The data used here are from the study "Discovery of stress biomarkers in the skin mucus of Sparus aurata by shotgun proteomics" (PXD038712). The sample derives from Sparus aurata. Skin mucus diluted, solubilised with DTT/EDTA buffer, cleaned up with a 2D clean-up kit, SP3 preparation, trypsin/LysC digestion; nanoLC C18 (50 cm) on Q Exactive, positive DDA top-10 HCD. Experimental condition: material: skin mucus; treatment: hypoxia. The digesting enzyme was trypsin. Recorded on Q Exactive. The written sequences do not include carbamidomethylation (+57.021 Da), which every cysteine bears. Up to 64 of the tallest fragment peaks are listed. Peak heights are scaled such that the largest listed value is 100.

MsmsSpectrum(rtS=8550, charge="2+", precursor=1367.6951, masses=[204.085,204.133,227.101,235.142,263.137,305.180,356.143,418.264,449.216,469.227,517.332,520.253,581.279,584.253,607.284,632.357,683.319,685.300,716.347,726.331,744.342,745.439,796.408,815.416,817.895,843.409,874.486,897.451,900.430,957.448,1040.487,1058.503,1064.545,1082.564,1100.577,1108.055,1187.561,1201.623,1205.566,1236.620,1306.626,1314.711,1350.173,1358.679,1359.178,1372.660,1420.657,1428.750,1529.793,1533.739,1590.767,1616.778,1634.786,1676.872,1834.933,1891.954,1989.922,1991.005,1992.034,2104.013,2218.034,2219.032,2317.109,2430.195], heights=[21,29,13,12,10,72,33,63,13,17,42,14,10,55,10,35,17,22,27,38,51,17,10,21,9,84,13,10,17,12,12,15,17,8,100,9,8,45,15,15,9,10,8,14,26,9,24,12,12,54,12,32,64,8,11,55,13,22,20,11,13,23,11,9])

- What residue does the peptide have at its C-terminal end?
  The residue is lysine (K).

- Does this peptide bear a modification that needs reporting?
  No reportable modification.

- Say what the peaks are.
  y2 at 204.133; y3 at 305.180; y4 at 418.264; y5 at 517.332; y6 at 632.357; y7 at 745.439; y8 at 874.486; y10 at 1100.577; y11 at 1201.623; y12 at 1314.711; y13 at 1428.750; y14 at 1529.793; y15 at 1676.872; y17 at 1834.933; y18 at 1891.954; y19 at 1991.005; y20(2+) at 1064.545; y21(2+) at 1108.055; y23(2+) at 1236.620; b2 at 263.137; b3 at 449.216; b4 at 520.253; b5 at 607.284; b6 at 744.342; b7 at 843.409; b8 at 900.430; b9 at 957.448; b10 at 1058.503; b11 at 1205.566; b13 at 1420.657; b14 at 1533.739; b15 at 1634.786; b15(2+) at 817.895; b18 at 1989.922; b20 at 2218.034; b21 at 2317.109; b22 at 2430.195; y10-H2O at 1082.564; b6-H2O at 726.331; b10-H2O at 1040.487; b11-H2O at 1187.561; b15-H2O at 1616.778; a2 at 235.142; a6 at 716.347; a7 at 815.416; precursor-H2O(2+) at 1358.679; precursor-NH3(2+) at 1359.178; PE internal at 227.101; PEE internal at 356.143; PEEI internal at 469.227; PEEID internal at 584.253; PEEIDV internal at 683.319; b20 M+1 at 2219.032

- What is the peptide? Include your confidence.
    YVWASHVGGTFTNITPEEIDVLTGK (secure, 99%)

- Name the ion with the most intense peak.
  The peak at m/z 1100.577 is the ion y10, which here means the last 10 residues (PEEIDVLTGK), charge 1+.